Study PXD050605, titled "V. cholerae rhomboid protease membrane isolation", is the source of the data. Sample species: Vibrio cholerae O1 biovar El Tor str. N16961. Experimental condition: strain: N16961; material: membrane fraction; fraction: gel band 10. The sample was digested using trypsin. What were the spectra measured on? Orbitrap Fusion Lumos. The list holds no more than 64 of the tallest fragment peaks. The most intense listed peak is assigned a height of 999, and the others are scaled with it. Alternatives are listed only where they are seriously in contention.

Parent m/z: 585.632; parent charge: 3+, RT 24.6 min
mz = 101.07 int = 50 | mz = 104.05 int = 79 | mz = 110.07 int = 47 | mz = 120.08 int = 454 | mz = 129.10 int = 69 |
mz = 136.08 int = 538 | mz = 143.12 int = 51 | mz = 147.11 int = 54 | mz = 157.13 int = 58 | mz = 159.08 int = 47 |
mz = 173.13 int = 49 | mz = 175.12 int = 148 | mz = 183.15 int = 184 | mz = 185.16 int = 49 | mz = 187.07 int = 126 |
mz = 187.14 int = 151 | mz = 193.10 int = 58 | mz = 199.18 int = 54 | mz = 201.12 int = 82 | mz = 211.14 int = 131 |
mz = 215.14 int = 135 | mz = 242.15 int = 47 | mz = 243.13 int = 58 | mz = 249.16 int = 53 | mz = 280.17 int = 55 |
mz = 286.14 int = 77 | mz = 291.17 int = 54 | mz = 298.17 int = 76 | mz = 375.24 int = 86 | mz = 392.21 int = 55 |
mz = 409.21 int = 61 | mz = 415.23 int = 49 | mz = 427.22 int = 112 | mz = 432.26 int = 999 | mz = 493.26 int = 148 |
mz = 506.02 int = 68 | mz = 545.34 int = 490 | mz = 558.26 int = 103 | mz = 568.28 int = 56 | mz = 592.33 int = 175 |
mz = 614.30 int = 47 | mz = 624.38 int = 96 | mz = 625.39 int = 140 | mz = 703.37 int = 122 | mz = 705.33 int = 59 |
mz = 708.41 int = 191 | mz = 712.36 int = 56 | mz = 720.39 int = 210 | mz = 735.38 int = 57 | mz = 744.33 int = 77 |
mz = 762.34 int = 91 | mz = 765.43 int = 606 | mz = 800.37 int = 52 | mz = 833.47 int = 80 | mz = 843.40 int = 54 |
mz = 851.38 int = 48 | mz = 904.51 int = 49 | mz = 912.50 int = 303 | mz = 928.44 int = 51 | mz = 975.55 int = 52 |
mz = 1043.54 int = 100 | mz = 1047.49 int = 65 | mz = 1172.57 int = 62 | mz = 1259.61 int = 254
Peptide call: ADVPLSEMFGYIGSLR, almost certain, 99%
PTMs: none | Elemental formula: C79H123N19O24S | Calculated monoisotopic mass: 1753.8709 Da | Explained intensity: 68% | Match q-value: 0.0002 | From protein: Elongation factor G 2 (fusA2, Q9KPM5) | Protein positions: 642-657 | Order taken from the database: A1-D2, P4-L5, S14-L15
Matched peaks:
175.12  y1
375.24  y3
432.26  y4
545.34  y5
708.41  y6
765.43  y7
912.50  y8
1043.54  y9
1172.57  y10
1259.61  y11
735.38  y13²⁺
187.07  b2
286.14  b3
712.36  b7
843.40  b8
1047.49  b10
415.23  y4-NH3
159.08  a2
173.13  internal LS-CO
183.15  internal PL-CO
201.12  internal LS
211.14  internal PL
280.17  internal PLS-H2O
298.17  internal PLS
427.22  internal PLSE
558.26  internal PLSEM
705.33  internal PLSEMF
104.05  immonium M
120.08  immonium F
136.08  immonium Y
Probably co-isolated: TLETDGYAAIQVTTGSK, charge 3, m/z 585.63; its peaks: y1 147.11, b2 215.14, y3 291.17, y4 392.21, y5 493.26, y6 592.33, y7 720.39, y8 833.47, b8 851.38, y9 904.51, y10 975.55